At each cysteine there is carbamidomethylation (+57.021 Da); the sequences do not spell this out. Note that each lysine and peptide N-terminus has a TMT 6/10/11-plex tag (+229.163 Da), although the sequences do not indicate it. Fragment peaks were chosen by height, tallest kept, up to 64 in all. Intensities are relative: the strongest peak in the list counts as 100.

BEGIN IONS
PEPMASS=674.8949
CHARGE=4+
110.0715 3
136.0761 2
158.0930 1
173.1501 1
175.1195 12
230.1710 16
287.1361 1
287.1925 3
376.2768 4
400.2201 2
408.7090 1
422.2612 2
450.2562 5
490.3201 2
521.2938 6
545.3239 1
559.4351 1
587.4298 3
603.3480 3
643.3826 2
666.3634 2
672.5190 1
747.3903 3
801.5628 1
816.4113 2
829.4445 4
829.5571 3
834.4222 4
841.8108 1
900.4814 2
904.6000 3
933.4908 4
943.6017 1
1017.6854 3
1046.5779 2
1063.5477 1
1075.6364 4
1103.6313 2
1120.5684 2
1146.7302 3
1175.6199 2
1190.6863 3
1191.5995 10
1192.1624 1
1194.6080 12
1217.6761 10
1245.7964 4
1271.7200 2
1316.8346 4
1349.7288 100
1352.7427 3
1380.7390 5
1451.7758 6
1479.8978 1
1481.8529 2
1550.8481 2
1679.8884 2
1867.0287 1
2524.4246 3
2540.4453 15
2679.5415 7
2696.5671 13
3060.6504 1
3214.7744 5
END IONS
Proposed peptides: {"KIENCNYAVELGKNK": "99%"}
Modified residues: only the fixed ones | Formula: C108[13C]16H206N26[15N]4O33S | Calculated monoisotopic mass: 2695.5502 Da | Mass error: +0.1 ppm | Backbone bonds with an ion: 13 of 14 | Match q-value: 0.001 | Protein match: Plastin-1 (PLS1, Q14651) | Protein positions: 457-471 | Order taken from the database: G12-K13
Assigned peaks: intact tag (230.1710), p (2696.5671), b(6) (1217.6761), b(8) (1451.7758), b(7) (1380.7390), y(1) (376.2768), a(5) (1075.6364), y(8) (1316.8346), y(7) (1245.7964), a(7) (1352.7427), b(3) (829.5571), y(6) (1146.7302), y(4) (904.6000), y(5) (1017.6854), b(1) (587.4298), b(5) (1103.6313), y(13)³⁺ (666.3634), b(10) (1679.8884), imm. Y (136.0761), b(9) (1550.8481), y(14)-H2O²⁺ (1046.5779), y(2) (490.3201), b(4) (943.6017), a(1) (559.4351), y(9) (1479.8978), a(3) (801.5628), a(2) (672.5190)

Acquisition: Source organism: Homo sapiens. Conditions of this sample: strain: iPSC line with NKX2-1 GFP and SFTPC tdTomato reporters; material: iPSC-derived alveolar epithelial type 2 cells; genotype: doxycycline-inducible KRAS G12D in AAVS1; extract: whole proteome; tmt mix: doxycycline vs vehicle. The peptides result from digestion with trypsin. The data come from Q Exactive HF-X. Fragments with a clear isotope pattern were recalculated as singly charged ions.